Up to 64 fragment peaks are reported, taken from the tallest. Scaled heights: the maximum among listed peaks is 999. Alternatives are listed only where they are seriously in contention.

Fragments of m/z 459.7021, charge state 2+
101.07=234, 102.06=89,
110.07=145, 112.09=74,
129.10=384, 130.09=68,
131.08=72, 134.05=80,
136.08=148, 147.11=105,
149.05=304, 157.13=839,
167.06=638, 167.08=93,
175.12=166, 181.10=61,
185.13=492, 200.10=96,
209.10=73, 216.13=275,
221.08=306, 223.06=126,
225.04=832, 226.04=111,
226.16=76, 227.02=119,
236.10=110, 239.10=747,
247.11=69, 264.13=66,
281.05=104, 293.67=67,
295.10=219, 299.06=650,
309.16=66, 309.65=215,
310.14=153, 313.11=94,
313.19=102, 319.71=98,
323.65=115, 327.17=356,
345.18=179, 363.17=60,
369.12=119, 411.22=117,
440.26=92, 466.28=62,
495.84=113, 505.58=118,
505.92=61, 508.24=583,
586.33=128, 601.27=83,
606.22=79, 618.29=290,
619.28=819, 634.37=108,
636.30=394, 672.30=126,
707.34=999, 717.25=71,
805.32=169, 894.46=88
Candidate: LAQYES(ph)K, 0.99
PTMs: phosphorylation on S6
Calculated mass: 917.3896 Da
Precursor error: +0.1 ppm
Explained intensity: 37%
Residues the ladder does not order: Y4-S6
Fragment annotation:
101.07=234 Q immonium, 102.06=89 E immonium,
110.07=145 ?, 112.09=74 ?,
129.10=384 y1-H2O, 130.09=68 y1-NH3,
131.08=72 ?, 134.05=80 ?,
136.08=148 Y immonium, 147.11=105 y1,
149.05=304 ?, 157.13=839 a2,
167.06=638 ?, 167.08=93 ?,
175.12=166 ?, 181.10=61 ?,
185.13=492 b2, 200.10=96 ?,
209.10=73 ?, 216.13=275 y2-H3PO4,
221.08=306 ?, 223.06=126 ?,
225.04=832 ?, 226.04=111 ?,
226.16=76 ?, 227.02=119 ?,
236.10=110 ?, 239.10=747 ?,
247.11=69 ?, 264.13=66 ?,
281.05=104 ?, 293.67=67 ?,
295.10=219 ?, 299.06=650 ?,
309.16=66 ?, 309.65=215 ?,
310.14=153 ?, 313.11=94 ?,
313.19=102 b3, 319.71=98 ?,
323.65=115 ?, 327.17=356 ?,
345.18=179 y3-H3PO4, 363.17=60 internal AQY,
369.12=119 ?, 411.22=117 ?,
440.26=92 ?, 466.28=62 ?,
495.84=113 ?, 505.58=118 ?,
505.92=61 ?, 508.24=583 y4-H3PO4,
586.33=128 ?, 601.27=83 ?,
606.22=79 y4, 618.29=290 ?,
619.28=819 ?, 634.37=108 ?,
636.30=394 y5-H3PO4, 672.30=126 ?,
707.34=999 y6-H3PO4, 717.25=71 y5-NH3,
805.32=169 y6, 894.46=88 ?

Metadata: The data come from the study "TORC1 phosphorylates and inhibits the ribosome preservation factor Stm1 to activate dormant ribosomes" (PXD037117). Organisms in this study: Saccharomyces cerevisiae and Homo sapiens. Analysis was carried out on Orbitrap Fusion Lumos.